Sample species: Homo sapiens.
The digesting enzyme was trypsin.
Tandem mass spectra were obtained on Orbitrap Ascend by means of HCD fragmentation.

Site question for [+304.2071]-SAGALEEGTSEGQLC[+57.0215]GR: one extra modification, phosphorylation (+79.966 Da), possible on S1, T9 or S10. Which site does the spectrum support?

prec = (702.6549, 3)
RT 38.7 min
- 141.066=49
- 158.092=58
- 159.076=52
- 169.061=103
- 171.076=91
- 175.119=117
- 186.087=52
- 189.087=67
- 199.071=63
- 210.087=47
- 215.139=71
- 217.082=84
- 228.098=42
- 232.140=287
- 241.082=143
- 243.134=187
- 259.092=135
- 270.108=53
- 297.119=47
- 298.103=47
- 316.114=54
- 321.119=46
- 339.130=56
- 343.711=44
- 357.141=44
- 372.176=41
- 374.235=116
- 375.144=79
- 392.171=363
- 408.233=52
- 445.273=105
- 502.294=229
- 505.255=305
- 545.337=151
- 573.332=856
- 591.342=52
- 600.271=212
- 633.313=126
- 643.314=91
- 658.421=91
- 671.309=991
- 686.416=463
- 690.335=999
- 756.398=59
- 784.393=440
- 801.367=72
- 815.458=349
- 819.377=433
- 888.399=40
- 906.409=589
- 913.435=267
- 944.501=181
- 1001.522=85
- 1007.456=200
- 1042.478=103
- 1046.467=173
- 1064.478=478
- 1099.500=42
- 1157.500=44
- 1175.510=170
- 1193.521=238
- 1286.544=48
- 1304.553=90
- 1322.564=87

The modification is assigned to S1: [+304.2071]-S[+79.9663]AGALEEGTSEGQLC[+57.0215]GR. A fit to b4 at 671.309, b5 at 784.393 and y10 at 1064.478 is obtained with S1 and not with T9. S1 fits b4 at 671.309, y8 at 906.409 and y10 at 1064.478; the alternative, S10, fails to.

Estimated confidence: firm, 99%
Ion assignments: 141.066 int(GT-H2O), 158.092 y1-NH3, 159.076 int(GT), 171.076 int(TS-H2O), 175.119 y1, 186.087 int(GQ), 189.087 int(TS), 199.071 int(SE-H2O), 215.139 int(LE-CO), 217.082 int(SE), 232.140 y2, 241.082 int(EE-H2O), 243.134 int(LE), 259.092 int(EE), 298.103 int(EEG-H2O), 316.114 int(EEG), 372.176 int(LEE), 375.144 y3-NH3, 392.171 y3, 445.273 b2-H3PO4, 502.294 b3-H3PO4, 505.255 y4, 573.332 b4-H3PO4, 600.271 b3, 633.313 y5, 643.314 a4, 671.309 b4, 686.416 b5-H3PO4, 690.335 y6, 756.398 a5, 784.393 b5, 801.367 y7-H2O, 815.458 b6-H3PO4, 819.377 y7, 888.399 y8-H2O, 906.409 y8, 913.435 b6, 944.501 b7-H3PO4, 1001.522 b8-H3PO4, 1007.456 y9, 1042.478 b7, 1046.467 y10-H2O, 1064.478 y10, 1099.500 b8, 1175.510 y11-H2O, 1193.521 y11, 1304.553 y12-H2O, 1322.564 y12